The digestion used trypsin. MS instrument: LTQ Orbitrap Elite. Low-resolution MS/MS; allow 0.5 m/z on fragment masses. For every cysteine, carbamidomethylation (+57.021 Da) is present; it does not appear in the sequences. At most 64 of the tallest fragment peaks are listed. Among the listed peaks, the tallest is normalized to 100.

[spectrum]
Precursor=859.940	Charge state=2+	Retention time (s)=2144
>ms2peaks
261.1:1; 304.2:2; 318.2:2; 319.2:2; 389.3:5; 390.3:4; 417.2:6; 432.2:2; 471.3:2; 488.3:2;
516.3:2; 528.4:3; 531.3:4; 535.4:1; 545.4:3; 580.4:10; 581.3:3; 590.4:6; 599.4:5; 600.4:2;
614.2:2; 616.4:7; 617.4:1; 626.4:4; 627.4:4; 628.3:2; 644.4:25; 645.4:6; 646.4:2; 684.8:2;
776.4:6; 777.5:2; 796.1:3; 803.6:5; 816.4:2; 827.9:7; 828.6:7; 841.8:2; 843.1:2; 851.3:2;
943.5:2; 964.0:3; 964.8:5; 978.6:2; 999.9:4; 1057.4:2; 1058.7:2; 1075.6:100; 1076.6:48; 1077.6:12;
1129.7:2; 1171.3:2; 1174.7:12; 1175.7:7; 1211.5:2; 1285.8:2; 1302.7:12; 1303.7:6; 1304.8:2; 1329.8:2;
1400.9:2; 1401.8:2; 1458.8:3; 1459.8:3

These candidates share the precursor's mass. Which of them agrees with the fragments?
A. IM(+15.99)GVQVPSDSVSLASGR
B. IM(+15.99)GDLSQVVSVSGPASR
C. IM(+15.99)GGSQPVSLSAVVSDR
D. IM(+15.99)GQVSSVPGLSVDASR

Answer: A

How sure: near certain, 99%
Peaks accounted for: 318.2: b3, 319.2: y3, 389.3: a4, 417.2: b4, 528.4: b5-NH3, 545.4: b5, 590.4: y6, 616.4: a6, 626.4: b6-H2O, 627.4: b6-NH3, 628.3: b6-NH3 M+1, 644.4: b6, 645.4: b6 M+1, 776.4: y8, 777.5: y8 M+1, 803.6: y16 2+, 828.6: b8, 943.5: b9, 1075.6: y11, 1076.6: y11 M+1, 1174.7: y12, 1175.7: y12 M+1, 1285.8: y13-NH3, 1302.7: y13, 1303.7: y13 M+1, 1458.8: y15, 1459.8: a15